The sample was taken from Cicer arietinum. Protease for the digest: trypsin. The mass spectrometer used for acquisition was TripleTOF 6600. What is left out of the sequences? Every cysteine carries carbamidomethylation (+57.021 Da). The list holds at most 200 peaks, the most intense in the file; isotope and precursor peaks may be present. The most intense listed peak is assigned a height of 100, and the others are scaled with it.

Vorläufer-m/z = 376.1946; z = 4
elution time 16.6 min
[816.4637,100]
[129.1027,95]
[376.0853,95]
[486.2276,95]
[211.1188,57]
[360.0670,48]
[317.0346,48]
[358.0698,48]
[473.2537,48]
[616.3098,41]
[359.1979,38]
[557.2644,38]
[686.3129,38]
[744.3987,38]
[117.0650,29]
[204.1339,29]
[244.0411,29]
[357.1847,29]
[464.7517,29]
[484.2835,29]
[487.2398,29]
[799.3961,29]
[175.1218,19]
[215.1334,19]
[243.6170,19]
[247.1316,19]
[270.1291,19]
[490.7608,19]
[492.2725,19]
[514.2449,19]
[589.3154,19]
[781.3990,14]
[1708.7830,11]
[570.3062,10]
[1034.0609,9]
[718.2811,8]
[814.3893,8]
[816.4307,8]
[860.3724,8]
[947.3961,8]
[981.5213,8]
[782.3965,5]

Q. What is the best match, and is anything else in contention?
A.
#1 AREEAEVLRDEGK	almost certain, 99%

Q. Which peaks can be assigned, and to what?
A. 204.1339 (y2) | 359.1979 (y6(2+)) | 816.4637 (y7) | 473.2537 (y8(2+)) | 357.1847 (b3) | 486.2276 (b4) | 243.6170 (b4(2+)) | 557.2644 (b5) | 686.3129 (b6) | 129.1027 (y1-18) | 211.1188 (b2-17) | 270.1291 (b5-18(2+)) | 484.2835 (int(VLRD))

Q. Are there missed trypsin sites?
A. Yes, 2; the enzyme did not cut after R2 and R9.